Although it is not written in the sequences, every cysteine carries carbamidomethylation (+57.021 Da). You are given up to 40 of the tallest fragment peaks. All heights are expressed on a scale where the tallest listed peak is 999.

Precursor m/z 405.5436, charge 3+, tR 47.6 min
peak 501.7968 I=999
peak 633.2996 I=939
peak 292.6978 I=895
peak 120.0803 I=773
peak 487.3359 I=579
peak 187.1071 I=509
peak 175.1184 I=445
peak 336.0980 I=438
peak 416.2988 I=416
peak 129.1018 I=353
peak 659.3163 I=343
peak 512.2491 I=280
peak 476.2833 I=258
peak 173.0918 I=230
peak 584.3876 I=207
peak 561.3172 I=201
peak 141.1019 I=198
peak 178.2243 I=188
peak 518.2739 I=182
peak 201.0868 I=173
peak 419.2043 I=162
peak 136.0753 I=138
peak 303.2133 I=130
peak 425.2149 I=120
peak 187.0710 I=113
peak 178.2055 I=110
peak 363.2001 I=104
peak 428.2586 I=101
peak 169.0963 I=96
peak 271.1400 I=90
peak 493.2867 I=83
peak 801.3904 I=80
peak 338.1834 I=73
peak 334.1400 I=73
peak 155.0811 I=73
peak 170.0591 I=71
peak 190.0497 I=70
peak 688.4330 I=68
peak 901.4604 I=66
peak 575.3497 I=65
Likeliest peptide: AEIK(gg)FSSYR [near certain]
Chemical formula: C54H83N15O17
Error: -0.1 ppm
Bond coverage: 7 of 8
Protein's organism: Homo sapiens
Matched peaks: Imm-F at 120.0803, Imm-Y at 136.0753, a2 at 173.0918, y1 at 175.1184, b2 at 201.0868, y2 at 338.1834, y3 at 425.2149, y4 at 512.2491, y5 at 659.3163, y6 at 901.4604
Probable co-eluting peptide: DVFRDPALKR [z=3] - y2 at 303.2133, y3 at 416.2988, y4 at 487.3359, b4 at 518.2739, y5 at 584.3876, b5 at 633.2996, b7 at 801.3904

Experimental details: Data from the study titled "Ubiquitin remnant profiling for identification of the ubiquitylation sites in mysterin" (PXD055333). Organism(s): Homo sapiens. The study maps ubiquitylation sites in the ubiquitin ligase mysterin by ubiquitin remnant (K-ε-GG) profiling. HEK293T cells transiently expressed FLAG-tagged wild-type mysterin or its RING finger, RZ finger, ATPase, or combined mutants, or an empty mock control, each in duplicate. Sample conditions: strain: HEK293T; material: cells; genotype: mysterin wild type overexpression; extract: K-ε-GG ubiquitin remnant peptide enrichment. Proteins were digested with trypsin. Instrument: Orbitrap Fusion Lumos, HCD.